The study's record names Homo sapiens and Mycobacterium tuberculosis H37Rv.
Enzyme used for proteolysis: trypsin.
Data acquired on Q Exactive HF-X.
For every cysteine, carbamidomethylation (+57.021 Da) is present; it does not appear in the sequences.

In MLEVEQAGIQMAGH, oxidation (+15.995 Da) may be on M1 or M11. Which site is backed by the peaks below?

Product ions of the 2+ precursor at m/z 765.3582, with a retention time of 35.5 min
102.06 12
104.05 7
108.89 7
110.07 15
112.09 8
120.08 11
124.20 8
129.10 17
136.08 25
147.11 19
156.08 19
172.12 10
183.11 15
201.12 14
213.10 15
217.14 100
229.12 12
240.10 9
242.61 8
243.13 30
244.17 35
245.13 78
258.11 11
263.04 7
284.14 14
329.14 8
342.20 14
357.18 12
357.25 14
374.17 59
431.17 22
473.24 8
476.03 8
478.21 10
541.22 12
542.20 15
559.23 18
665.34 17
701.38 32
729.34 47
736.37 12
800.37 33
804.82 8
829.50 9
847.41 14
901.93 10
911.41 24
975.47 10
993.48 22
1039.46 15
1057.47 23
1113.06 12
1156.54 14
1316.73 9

The modification is located at M11, i.e. MLEVEQAGIQM(+15.99)AGH. Evidence: b2 at 245.13, b3 at 374.17 and y7 at 729.34. Fits M11. Does not fit M1.

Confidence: firm, 99%
Fragment annotation: imm(E) (102.06) | imm(M) (104.05) | imm(H) (110.07) | y1 (156.08) | internal-EV-CO (201.12) | y2 (213.10) | a2 (217.14) | internal-EV (229.12) | internal-EQ-H2O (240.10) | internal-LE (243.13) | b2 (245.13) | internal-EQ (258.11) | y3 (284.14) | internal-EQA (329.14) | internal-LEV (342.20) | internal-VEQ (357.18) | b3 (374.17) | y4 (431.17) | b4 (473.24) | y5-NH3 (542.20) | y5 (559.23) | y7-CH4SO (665.34) | y7 (729.34) | y8-CH4SO (736.37) | y8 (800.37) | y9-NH3 (911.41) | y10-CH4SO (993.48) | y10-H2O (1039.46) | y10 (1057.47) | y11 (1156.54)